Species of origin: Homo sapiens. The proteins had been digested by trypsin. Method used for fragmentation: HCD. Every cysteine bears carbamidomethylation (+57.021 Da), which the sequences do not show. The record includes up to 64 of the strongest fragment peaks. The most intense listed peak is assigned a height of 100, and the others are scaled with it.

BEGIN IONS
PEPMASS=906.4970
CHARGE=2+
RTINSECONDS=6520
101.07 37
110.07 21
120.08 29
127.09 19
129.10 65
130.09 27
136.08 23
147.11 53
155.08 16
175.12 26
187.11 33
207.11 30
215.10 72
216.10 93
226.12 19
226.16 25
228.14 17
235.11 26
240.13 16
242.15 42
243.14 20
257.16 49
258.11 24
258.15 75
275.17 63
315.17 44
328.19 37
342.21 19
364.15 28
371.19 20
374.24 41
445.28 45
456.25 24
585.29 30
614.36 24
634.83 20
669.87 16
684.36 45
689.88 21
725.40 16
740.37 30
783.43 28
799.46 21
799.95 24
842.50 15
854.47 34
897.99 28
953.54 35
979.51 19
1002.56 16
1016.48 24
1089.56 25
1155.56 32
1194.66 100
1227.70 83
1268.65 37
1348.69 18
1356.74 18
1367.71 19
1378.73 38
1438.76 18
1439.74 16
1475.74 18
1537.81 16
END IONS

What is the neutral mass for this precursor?
That works out to 1810.979 Da: (m/z − 1.00728) × 2.

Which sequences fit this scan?
1) DVLQEPKTEDIVAVQK [0.99]

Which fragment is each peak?
Imm-Q	101.07
y1-H2O	129.10
y1-NH3	130.09
y1	147.11
a2	187.11
b2	215.10
int PK	226.16
int VQ	228.14
int LQ	242.15
y2-H2O	257.16
int QE	258.11
y2-NH3	258.15
y2	275.17
b3	328.19
int LQE	371.19
y3	374.24
y4	445.28
b4	456.25
b5	585.29
y11²⁺	614.36
b11²⁺	634.83
y12-H2O²⁺	669.87
b12²⁺	684.36
y14²⁺	799.46
y14²⁺+i	799.95
precursor-NH3²⁺	897.99
y9	1002.56
b10	1155.56
y11	1227.70
b11	1268.65
y12	1356.74
b12	1367.71
b13	1438.76
b14	1537.81

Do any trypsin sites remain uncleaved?
The enzyme failed to cut after K7, giving a count of 1.

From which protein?
Neprilysin (MME, P08473), residues 120 to 135.